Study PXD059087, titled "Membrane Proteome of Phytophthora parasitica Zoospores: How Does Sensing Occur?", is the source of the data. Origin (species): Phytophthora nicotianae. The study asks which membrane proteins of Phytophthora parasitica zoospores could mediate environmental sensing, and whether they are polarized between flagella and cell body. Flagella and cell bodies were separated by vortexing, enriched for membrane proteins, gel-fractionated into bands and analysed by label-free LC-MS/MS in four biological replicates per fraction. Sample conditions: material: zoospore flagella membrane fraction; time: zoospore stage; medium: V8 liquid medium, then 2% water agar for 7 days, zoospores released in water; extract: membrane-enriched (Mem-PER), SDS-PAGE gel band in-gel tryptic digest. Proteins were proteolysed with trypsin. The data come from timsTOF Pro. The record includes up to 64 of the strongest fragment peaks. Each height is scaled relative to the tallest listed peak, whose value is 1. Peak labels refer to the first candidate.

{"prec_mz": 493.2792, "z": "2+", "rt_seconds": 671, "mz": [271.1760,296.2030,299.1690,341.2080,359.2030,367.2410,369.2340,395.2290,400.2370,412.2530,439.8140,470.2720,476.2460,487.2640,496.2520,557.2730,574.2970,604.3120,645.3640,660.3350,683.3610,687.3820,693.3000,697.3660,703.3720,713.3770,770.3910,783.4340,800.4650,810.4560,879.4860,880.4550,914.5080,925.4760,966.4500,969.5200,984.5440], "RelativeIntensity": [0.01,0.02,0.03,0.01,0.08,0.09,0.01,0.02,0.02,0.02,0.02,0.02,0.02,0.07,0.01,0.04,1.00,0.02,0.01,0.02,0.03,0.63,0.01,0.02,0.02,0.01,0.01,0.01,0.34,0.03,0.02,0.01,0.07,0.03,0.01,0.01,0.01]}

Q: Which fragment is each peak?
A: 271.1760 a3+, 299.1690 b3+, 359.2030 y3+, 395.2290 b4-NH3+, 412.2530 b4+, 487.2640 y4+, 557.2730 y5-NH3+, 574.2970 y5+, 687.3820 y6+, 783.4340 y7-NH3+, 800.4650 y7+, 914.5080 y8+

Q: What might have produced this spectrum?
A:
#1 ANLISQPSR | 0.99